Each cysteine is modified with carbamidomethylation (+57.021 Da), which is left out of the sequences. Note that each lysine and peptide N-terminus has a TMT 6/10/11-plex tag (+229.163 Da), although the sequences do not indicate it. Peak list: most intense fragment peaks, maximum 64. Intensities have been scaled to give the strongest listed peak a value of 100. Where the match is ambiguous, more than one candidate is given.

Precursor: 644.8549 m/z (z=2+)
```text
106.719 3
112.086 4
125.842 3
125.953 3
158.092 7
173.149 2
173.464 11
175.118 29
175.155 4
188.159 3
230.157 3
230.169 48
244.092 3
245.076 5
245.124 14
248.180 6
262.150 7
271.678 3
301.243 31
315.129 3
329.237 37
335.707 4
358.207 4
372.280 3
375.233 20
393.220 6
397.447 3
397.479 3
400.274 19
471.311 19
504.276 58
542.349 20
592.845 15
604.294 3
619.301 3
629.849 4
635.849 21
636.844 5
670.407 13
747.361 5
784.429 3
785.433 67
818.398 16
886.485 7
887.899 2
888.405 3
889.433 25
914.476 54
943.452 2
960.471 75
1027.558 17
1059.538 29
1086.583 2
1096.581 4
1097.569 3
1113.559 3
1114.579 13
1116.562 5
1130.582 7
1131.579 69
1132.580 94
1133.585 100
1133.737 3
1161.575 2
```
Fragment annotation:
ion	m/z
y1 +R	175.12
y2 +S	262.15
y3 +I	375.23
y4 +E	504.28
y5 +D	619.30
y6 +Q	747.36
y7 +A	818.40
y8 +A	889.43
y9 +A	960.47
b1 +V	329.24
b2 +A	400.27
b3 +A	471.31
b4 +A	542.35
b5 +Q	670.41
b6 +D	785.43
b7 +E	914.48
b8 +I	1027.56
y1-NH3	158.09
y2-NH3	245.12
y3-NH3	358.21
y9-NH3	943.45
b9-H2O	1096.58
b9-NH3	1097.57
a1	301.24
a2	372.28
a7	886.49
parent-H2O(2+)	635.85
internal QD	244.09
internal DE	245.08
internal AQD	315.13
imm(R-NH3)	112.09
tag ion	230.17
Interpretation: VAAAQDEISR (confident, 99%)
PTMs: only the fixed ones | Precursor mass error: -2.6 ppm | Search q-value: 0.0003 | Organism: Chaetomium thermophilum | Stretches of unproven order: none

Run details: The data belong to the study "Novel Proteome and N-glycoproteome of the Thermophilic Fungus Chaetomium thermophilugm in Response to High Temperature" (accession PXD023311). Species of origin: Thermochaetoides thermophila. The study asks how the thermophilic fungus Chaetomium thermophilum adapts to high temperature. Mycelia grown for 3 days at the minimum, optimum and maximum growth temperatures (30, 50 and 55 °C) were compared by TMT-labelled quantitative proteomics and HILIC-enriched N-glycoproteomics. Sample details: strain: CGMCC 3.17990; material: mycelium; medium: CCM medium; time: 3 days growth; temperature: 30, 50 and 55 °C mixed in one TMT set; fraction: 6. The protease used was trypsin. Acquired on Q Exactive Plus with HCD.